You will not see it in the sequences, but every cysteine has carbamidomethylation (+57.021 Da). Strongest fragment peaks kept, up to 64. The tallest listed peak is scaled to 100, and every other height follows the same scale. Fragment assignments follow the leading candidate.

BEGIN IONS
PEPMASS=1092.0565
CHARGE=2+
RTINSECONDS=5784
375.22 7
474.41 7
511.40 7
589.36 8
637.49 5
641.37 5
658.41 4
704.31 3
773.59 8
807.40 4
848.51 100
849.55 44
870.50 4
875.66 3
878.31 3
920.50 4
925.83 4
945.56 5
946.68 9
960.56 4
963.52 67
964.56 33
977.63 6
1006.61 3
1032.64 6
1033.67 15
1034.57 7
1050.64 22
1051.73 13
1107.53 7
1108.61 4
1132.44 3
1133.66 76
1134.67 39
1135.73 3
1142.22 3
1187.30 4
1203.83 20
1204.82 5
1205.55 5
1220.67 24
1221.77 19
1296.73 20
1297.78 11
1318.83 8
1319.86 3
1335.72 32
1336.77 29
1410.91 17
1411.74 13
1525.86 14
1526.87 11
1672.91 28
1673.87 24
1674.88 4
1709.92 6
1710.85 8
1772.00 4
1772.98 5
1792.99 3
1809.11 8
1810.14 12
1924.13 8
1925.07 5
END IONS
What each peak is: {"375.22": "y3", "474.41": "y4", "637.49": "y5", "848.51": "y7", "963.52": "y8", "1133.66": "y10", "1296.73": "y11", "1410.91": "y12", "1525.86": "y13", "1672.91": "y14", "1772.00": "y15", "511.40": "b5", "658.41": "b6", "773.59": "b7", "1050.64": "b9", "1107.53": "b10", "1220.67": "b11", "1335.72": "b12", "1709.92": "b15", "1809.11": "b16", "1924.13": "b17", "945.56": "y8-H2O", "641.37": "b6-NH3", "870.50": "b8-NH3", "1032.64": "b9-H2O", "1033.67": "b9-NH3", "1318.83": "b12-NH3", "849.55": "y7 isotope", "964.56": "y8 isotope", "1034.57": "b9-NH3 isotope", "1051.73": "b9 isotope", "1108.61": "b10 isotope", "1134.67": "y10 isotope", "1221.77": "b11 isotope", "1297.78": "y11 isotope", "1319.86": "b12-NH3 isotope", "1336.77": "b12 isotope", "1411.74": "y12 isotope", "1526.87": "y13 isotope", "1673.87": "y14 isotope", "1772.98": "y15 isotope", "1925.07": "b17 isotope"}
Candidates, best first:
  IIANVFDNYGIDPNYVDLK, probability 99%
Theoretical neutral mass: 2182.0946 Da
Matched intensity: 86%
Source protein: ABC3 transporter permease C-terminal domain-containing protein (mhp452, Q600K3)
Location: 567-585
Species: Mesomycoplasma hyopneumoniae
Measured neutral mass: 2182.098 Da

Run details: Species in the dataset: Mesomycoplasma hyopneumoniae 232 and Mycoplasma feriruminatoris. Conditions of this sample: strain: 232; material: cells; medium: Hayflick medium without glucose with 0.5% sodium pyruvate; time: 48 h growth. Digest: trypsin. The measurements used LTQ Orbitrap Velos as the mass spectrometer and CID for fragmentation. Fragment tolerance: 0.5 m/z.